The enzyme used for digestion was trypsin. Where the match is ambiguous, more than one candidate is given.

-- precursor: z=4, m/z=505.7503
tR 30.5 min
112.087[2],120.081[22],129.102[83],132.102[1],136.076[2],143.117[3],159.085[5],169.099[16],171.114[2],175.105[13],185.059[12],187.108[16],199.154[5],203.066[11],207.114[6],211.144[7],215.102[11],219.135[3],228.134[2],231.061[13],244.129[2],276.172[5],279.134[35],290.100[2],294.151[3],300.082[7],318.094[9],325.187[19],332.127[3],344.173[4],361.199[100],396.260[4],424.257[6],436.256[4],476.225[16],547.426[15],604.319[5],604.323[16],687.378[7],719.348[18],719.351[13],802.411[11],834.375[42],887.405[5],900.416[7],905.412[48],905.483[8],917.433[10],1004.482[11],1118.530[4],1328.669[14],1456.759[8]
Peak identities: 361.20 y2 +WR, 476.23 y3 +D, 604.32 y4 +K, 719.35 y5 +D, 834.38 y6 +D, 905.41 y7 +A, 1004.48 y8 +V, 1118.53 y9 +N, 1328.67 y11 +PL, 1456.76 y12 +K, 802.41 y13++ +F, 215.10 b2 +VD, 344.17 y2-NH3, 294.15 y4-NH3++, 887.41 y7-H2O, 187.11 a2, 143.12 internal VA-CO, 171.11 internal VA, 203.07 internal DS, 211.14 internal PL, 228.13 internal LN, 231.06 internal DD, 244.13 internal DK, 276.17 internal FK, 300.08 internal DDS-H2O, 318.09 internal DDS, 325.19 internal PLN, 424.26 internal PLNV, 112.09 Imm-R-NH3, 120.08 Imm-F
Possible sequences:
#1 VDDSFKPLNVADDKDWR, probability 99%
Formula: C89H134N24O30; Monoisotopic mass: 2018.9698 Da; Intensity explained: 61%; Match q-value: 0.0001; Observed mass: 2018.972 Da; Residues whose order the peaks leave open: V1-D2, D3-S4, P7-L8, W16-R17